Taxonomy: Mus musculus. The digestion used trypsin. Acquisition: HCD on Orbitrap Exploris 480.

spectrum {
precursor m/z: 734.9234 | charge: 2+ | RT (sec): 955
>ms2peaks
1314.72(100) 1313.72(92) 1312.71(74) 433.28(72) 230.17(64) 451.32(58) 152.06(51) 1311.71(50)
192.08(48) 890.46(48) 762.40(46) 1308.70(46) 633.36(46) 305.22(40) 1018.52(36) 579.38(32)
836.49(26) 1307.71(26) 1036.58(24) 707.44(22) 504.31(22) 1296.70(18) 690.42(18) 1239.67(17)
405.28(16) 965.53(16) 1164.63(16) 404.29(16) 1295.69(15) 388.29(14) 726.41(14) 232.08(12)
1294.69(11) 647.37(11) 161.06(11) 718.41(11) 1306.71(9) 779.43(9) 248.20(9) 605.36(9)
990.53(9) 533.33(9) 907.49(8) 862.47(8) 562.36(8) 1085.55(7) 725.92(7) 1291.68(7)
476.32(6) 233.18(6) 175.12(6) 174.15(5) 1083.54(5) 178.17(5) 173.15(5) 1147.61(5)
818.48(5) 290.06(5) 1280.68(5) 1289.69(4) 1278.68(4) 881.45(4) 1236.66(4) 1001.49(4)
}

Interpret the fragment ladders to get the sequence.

The precursor has m/z 734.9234 and charge 2+, which gives a neutral mass of 1467.832 Da.

y-ion ladder, read starting at the C-terminus, from H2O plus a proton (19.018):
y1 451.32: +432.30 = K(+304.21)
y2 579.38: +128.06 = Q
y3 707.44: +128.06 = Q
y4 836.49: +129.05 = E
y5 965.53: +129.04 = E
y6 1036.58: +71.05 = A
Gap between the last y ion and the whole peptide (MH+): 432.26 = Q with the terminal +304.21

The b series goes from the N-terminus, and its starting value is a proton (1.007):
b1 433.28: +432.27 = Q with the terminal +304.21
b2 504.31: +71.03 = A
b3 633.36: +129.05 = E
b4 762.40: +129.04 = E
b5 890.46: +128.06 = Q
b6 1018.52: +128.06 = Q
The gap from the last b ion to the whole peptide (MH+, less water) is 432.31, which corresponds to K(+304.21)

For the matched peptide, [TMTpro]-QAEEQQK[TMTpro], the calculated mass is 1467.818 Da.

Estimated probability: 99%
Ion assignments:
b1: 433.28
y1: 451.32
b5: 890.46
b4: 762.40
b3: 633.36
intact tag: 305.22
b6: 1018.52
y2: 579.38
y4: 836.49
y6: 1036.58
y3: 707.44
b2: 504.31
y3-NH3: 690.42
a1: 405.28
y5: 965.53
p-NH3^2: 726.41
a3: 605.36
a6: 990.53
a5: 862.47
y2-NH3: 562.36
p-H2O^2: 725.92
a2: 476.32
y4-H2O: 818.48
b6-NH3: 1001.49